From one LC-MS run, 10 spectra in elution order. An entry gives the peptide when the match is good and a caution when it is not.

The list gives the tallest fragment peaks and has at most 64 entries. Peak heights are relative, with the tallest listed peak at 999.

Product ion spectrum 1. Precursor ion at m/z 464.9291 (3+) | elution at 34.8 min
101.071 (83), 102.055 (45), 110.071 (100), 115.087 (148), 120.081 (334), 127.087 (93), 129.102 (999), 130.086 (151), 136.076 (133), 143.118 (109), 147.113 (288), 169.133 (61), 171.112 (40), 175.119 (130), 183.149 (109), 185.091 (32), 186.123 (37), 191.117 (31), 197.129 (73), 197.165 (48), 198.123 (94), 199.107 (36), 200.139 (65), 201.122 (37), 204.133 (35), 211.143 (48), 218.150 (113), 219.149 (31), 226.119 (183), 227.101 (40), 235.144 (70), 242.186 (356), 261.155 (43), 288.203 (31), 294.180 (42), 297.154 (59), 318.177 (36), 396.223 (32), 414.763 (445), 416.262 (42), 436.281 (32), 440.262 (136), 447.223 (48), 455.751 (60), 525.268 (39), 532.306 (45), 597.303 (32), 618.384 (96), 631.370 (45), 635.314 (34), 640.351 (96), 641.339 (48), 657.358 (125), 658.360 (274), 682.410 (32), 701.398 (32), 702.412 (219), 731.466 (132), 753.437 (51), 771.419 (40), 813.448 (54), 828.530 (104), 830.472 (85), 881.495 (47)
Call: [Carbamidomethyl]-VLNQQLTNHIR
Chance of being right: 0.70
Alternative assignments: none
What each peak is:
129.102,a1
242.186,a2
175.119,y1
110.071,H immonium
101.071,Q immonium
881.495,y7
288.203,y2

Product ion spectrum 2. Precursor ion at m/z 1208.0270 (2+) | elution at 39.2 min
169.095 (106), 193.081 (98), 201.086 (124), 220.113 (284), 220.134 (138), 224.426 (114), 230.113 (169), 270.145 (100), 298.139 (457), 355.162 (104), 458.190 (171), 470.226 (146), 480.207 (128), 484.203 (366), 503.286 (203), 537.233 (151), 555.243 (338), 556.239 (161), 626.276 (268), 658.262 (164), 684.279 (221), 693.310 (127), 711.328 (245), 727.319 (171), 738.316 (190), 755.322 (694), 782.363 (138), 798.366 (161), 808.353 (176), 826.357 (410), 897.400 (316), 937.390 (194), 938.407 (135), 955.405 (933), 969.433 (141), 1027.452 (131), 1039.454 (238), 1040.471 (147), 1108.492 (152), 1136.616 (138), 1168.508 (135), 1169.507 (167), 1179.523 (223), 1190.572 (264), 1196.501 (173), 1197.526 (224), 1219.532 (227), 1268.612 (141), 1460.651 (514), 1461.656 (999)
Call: EAPAEGEAAEPGSPTAAEGEAASAASS
Chance of being right: 0.90
Alternative assignments: none
Formula: C97H151N27O45 | Precursor mass error: +1.5 ppm | Bond coverage: 10 of 26 | Taxon: Homo sapiens | Peptide ends: one end was not made by the enzyme | Order taken from the database: E1-A2, A4-G6, P11-S13, P14-G19, E20-A25
What each peak is:
955.405,b10
755.322,b8
1460.651,y17
298.139,b3
826.357,b9
484.203,int(PAEGE)
555.243,b6
1219.532,y14
684.279,b7
937.390,b10-H2O
808.353,b9-H2O
1196.501,b13
230.113,int(AAS)
1169.507,a13 iso1
798.366,a9
537.233,b6-H2O
470.226,int(PTAAE)
1168.508,a13
480.207,b5-H2O
693.310,y8
201.086,b2
169.095,int(AP)
355.162,int(PAEG)
270.145,a3
193.081,y2

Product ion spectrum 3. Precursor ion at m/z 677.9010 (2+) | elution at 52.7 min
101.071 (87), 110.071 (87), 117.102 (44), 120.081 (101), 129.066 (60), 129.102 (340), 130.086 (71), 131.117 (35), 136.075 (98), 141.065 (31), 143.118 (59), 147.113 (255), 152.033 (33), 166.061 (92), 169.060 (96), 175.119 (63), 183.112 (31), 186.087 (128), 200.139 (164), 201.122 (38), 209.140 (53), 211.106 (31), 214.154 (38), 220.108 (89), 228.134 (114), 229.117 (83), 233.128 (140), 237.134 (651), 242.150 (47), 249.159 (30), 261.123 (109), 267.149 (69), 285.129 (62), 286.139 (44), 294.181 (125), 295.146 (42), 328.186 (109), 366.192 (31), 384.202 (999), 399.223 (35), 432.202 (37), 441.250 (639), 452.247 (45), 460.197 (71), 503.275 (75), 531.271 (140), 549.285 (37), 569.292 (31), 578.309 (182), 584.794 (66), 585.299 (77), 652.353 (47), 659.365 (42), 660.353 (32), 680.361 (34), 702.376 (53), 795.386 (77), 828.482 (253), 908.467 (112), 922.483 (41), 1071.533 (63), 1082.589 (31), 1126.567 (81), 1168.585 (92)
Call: LDVAKPDLTAALK
Chance of being right: 0.60
Alternative assignments: none
What each peak is:
129.102,y1-H2O
147.113,y1
828.482,y8
328.186,b3
229.117,b2
130.086,y1-NH3
201.122,a2
399.223,b4
211.106,b2-H2O

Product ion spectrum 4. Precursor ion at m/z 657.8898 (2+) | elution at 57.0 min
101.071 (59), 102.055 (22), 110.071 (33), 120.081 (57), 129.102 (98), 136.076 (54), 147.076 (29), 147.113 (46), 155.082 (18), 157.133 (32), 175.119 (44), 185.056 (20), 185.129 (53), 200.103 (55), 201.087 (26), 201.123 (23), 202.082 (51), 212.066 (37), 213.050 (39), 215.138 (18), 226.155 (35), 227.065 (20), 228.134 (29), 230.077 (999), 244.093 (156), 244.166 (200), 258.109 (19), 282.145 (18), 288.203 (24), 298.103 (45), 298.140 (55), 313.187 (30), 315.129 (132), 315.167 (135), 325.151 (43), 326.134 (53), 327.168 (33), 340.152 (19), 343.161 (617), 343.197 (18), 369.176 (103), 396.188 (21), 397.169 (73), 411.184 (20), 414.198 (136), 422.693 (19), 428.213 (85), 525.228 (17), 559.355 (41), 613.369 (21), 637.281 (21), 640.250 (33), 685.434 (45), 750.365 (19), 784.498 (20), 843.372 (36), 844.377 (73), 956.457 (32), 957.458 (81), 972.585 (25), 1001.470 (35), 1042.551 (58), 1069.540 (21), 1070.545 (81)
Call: LTQSTVGIIGLGR
Chance of being right: 0.40
Alternative assignments: none
What each peak is:
101.071,Q immonium
685.434,y7
175.119,y1
972.585,y10
784.498,y8
343.197,b3
215.138,b2

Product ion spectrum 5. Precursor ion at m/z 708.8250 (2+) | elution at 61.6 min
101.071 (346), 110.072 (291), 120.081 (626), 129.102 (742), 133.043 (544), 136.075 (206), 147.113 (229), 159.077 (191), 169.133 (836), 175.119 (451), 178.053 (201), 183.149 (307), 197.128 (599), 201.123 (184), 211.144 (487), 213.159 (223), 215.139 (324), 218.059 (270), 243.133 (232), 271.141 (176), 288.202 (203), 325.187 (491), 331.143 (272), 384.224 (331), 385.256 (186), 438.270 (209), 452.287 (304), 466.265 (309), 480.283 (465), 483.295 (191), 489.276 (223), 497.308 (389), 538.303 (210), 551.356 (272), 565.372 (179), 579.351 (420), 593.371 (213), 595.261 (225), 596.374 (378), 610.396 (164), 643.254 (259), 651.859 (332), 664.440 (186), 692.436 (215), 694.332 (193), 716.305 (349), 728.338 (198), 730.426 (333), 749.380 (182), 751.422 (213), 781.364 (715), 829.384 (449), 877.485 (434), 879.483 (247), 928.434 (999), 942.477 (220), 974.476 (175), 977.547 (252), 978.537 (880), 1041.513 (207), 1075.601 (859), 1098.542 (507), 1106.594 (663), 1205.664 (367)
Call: SAC[Carbamidomethyl]GLFSVC[Carbamidomethyl]YPR
Chance of being right: 0.99
Alternative assignments: none
Formula: C61H93N17O18S2 | Precursor mass error: +2.0 ppm | Bond coverage: 8 of 11 | Peptide ends: one end was not made by the enzyme | Order taken from the database: S1-A2, C9-P11
What each peak is:
928.434,y7
781.364,y6
120.081,F immonium
133.043,C(cam) immonium
1098.542,y9
175.119,y1
595.261,y4
1041.513,y8
136.075,Y immonium
694.332,y5
159.077,b2

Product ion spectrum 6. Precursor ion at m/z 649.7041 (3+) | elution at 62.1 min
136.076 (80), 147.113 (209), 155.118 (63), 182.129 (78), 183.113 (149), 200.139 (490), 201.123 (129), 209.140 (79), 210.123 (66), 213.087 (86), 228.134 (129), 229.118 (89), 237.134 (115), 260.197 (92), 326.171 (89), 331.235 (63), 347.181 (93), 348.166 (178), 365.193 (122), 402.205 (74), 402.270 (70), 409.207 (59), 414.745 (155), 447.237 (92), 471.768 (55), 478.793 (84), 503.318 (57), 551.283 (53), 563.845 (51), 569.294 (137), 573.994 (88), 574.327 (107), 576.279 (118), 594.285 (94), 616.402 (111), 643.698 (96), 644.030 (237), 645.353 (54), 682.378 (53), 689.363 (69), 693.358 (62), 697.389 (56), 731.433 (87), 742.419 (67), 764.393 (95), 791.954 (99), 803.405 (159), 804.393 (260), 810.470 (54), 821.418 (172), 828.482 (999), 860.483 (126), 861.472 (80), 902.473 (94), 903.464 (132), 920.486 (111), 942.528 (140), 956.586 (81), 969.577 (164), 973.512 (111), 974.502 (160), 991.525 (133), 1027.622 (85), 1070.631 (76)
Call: QVHVELDVAKPDLTAALK
Chance of being right: 0.99
Alternative assignments: none
Formula: C87H147N23O27 | Precursor mass error: +3.5 ppm | Bond coverage: 14 of 17 | Taxon: Homo sapiens | Peptide ends: one end was not made by the enzyme | Order taken from the database: Q1-V2, E5-D7
What each peak is:
828.482,y8
200.139,a2
804.393,b7-NH3
644.030,precursor-NH3+++
147.113,y1
348.166,b3-NH3
821.418,b7
974.502,b9-NH3
803.405,b7-H2O
414.745,y8++
569.294,int(PDLTAA)
991.525,b9
903.464,b8-NH3
228.134,b2
201.123,int(VE-CO)
860.483,y16++
365.193,b3
576.279,b5-NH3
237.134,int(VH)
973.512,b9-H2O
920.486,b8
616.402,y6
574.327,y16+++ iso1
791.954,y15++
643.698,precursor-H2O+++
902.473,b8-H2O
347.181,b3-H2O
447.237,b4-NH3
260.197,y2
229.118,int(VE)
326.171,int(PDL)
573.994,y16+++
731.433,y7
213.087,int(PD)
1027.622,y10
478.793,y9++
956.586,y9
209.140,int(VH-CO)
402.205,b7-H2O++
402.270,y4
689.363,b6-NH3
742.419,y14++
210.123,b2-H2O
331.235,y3
503.318,y5
810.470,y8-H2O
563.845,y11++

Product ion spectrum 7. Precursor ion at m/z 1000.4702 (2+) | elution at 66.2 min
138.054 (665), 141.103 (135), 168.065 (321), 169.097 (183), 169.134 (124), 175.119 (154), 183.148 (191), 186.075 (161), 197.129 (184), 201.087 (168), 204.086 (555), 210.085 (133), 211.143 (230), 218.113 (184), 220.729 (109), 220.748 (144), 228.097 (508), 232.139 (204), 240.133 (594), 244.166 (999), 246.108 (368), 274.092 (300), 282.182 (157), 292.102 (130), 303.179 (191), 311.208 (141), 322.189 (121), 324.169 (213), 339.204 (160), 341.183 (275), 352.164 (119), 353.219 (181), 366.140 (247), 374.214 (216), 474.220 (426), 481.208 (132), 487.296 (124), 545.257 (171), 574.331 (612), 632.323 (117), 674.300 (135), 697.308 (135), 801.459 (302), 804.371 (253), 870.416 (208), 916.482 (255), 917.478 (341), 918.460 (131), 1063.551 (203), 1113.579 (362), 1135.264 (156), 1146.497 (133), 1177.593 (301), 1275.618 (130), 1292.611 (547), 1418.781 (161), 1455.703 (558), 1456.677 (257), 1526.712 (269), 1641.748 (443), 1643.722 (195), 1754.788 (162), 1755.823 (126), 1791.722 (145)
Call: [Carbamidomethyl]-TSIDAYDNFDNISLAQR
Chance of being right: 0.70
Alternative assignments: none
What each peak is:
574.331,y5
1292.611,y11
228.097,b2-H2O
1641.748,y14
474.220,b4
246.108,b2
801.459,y7
1177.593,y10
341.183,b3-H2O
1526.712,y13
916.482,y8
374.214,y3
1063.551,y9
303.179,y2
218.113,a2
545.257,b5
175.119,y1
487.296,y4

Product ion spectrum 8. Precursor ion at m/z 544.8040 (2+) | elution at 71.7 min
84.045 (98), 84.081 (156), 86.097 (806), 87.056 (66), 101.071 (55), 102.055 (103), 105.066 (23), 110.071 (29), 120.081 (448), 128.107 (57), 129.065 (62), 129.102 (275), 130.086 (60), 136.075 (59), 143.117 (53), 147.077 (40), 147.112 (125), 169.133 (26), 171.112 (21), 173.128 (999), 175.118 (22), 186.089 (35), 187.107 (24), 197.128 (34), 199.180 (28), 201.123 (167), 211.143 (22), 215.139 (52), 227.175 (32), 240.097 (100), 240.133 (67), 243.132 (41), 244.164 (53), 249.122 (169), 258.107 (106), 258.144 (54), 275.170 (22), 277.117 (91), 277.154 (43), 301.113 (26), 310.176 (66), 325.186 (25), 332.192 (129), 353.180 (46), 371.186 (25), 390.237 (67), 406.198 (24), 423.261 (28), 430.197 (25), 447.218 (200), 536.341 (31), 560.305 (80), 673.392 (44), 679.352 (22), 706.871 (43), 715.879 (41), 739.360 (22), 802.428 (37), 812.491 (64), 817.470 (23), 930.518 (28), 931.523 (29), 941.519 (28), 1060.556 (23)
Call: FEYILLYK
Chance of being right: 0.90
Alternative assignments: none
Formula: C56H81N9O13 | Precursor mass error: -1.8 ppm | Bond coverage: 6 of 7 | Taxon: Homo sapiens | Peptide ends: one end was not made by the enzyme | Order taken from the database: Y3-I4
What each peak is:
86.097,L/I immonium
120.081,F immonium
129.102,y1-H2O
249.122,a2
84.081,K-NH3 immonium
147.112,y1
102.055,E immonium
84.045,E-H2O immonium
277.117,b2
390.237,int(YIL)
310.176,y2
812.491,y6
130.086,y1-NH3
136.075,Y immonium
536.341,y4
423.261,y3
941.519,y7
406.198,int(EYI)

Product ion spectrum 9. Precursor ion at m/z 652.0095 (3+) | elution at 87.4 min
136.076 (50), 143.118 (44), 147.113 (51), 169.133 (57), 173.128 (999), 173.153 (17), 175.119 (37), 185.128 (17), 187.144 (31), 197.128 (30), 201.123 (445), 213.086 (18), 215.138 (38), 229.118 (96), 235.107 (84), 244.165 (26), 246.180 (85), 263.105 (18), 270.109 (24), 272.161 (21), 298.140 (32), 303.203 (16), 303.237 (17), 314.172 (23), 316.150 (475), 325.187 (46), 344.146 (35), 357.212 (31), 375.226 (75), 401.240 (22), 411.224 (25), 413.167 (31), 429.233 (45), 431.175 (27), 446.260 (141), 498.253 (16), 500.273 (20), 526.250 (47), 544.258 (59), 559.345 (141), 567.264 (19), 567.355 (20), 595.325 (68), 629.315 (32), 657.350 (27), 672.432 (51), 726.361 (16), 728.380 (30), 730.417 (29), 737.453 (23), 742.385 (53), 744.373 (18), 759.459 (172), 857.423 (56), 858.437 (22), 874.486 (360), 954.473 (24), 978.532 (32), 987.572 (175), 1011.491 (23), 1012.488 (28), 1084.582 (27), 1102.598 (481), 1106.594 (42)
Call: DFPVKELLGPDFGYVTR picked at isotope +1
Chance of being right: 0.65
Alternative assignments: none
What each peak is:
235.107,a2
595.325,y5
857.423,y7
742.385,y6
136.076,Y immonium
175.119,y1
1012.488,y9 iso1
954.473,y8
1011.491,y9
500.273,b9++
263.105,b2

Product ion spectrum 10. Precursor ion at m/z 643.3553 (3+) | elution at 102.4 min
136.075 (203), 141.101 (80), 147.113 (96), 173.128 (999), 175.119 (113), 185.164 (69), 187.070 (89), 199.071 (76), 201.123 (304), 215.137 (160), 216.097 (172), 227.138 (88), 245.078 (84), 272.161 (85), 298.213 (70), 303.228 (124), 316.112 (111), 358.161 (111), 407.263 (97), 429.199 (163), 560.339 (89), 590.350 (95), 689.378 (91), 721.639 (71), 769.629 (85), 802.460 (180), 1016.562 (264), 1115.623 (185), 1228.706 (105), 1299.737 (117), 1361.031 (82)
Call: SLADELALVDVLEDK[Carbamidomethyl]LK
Chance of being right: 0.50
Alternative assignments: SLADELALVDVLED[Carbamidomethyl]KLK (0.20)
What each peak is, assuming the first:
173.128,a2
201.123,b2
1016.562,y8
1115.623,y9
802.460,y6
429.199,int(LADE)
1299.737,y11
316.112,int(ADE)
358.161,int(DEL)
1228.706,y10
147.113,y1
689.378,y5
560.339,y4
187.070,int(AD)
272.161,b3
245.078,int(DE)
298.213,int(LAL)

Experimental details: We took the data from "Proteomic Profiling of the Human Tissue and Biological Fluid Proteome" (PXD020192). The sample analysed here came from Homo sapiens. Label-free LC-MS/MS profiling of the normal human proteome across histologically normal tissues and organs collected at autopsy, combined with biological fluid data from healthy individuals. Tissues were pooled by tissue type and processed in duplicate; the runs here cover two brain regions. Conditions of this sample: material: medulla oblongata; clinical group: normal. The protease here was trypsin. Fragmentation by HCD; spectra measured on Q Exactive HF.